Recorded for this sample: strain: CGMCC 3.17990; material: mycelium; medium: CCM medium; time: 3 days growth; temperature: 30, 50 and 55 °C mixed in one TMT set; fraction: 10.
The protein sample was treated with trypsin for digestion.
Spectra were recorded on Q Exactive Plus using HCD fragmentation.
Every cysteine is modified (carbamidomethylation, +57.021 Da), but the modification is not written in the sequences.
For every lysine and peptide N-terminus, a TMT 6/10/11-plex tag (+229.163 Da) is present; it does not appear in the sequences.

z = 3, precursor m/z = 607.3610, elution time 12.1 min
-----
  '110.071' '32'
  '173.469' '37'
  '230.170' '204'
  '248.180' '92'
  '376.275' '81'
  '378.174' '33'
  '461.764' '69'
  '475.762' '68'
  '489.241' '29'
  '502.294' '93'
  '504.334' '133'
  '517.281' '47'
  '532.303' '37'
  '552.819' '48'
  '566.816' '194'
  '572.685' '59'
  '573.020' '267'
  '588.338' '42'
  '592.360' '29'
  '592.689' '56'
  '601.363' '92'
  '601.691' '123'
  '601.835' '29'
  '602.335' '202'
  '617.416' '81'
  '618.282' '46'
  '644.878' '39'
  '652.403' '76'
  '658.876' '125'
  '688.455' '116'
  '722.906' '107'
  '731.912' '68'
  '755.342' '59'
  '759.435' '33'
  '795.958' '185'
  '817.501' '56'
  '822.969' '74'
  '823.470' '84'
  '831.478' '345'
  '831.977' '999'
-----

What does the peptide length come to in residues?
Its length is 10 residues.

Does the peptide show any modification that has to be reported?
No modification to report.

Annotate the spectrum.
376.275 (y1 +K); 504.334 (y2 +Q); 617.416 (y3 +I); 688.455 (y4 +A); 817.501 (y5 +E); 652.403 (y7++ +KE); 517.281 (b3 +GTE); 502.294 (b5++ +KE); 566.816 (b6++ +E); 602.335 (b7++ +A); 658.876 (b8++ +I); 722.906 (b9++ +Q); 601.363 (parent-H2O+++); 601.691 (parent-NH3+++); 230.170 (intact tag)

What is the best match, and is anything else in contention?
GTEKEEAIQK
Estimated probability: 99%
Close rivals: nothing close

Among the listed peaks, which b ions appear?
b3, b5, b6, b7, b8 and b9.

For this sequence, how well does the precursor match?
theoretical_mz=607.3626; error=-2.6 ppm.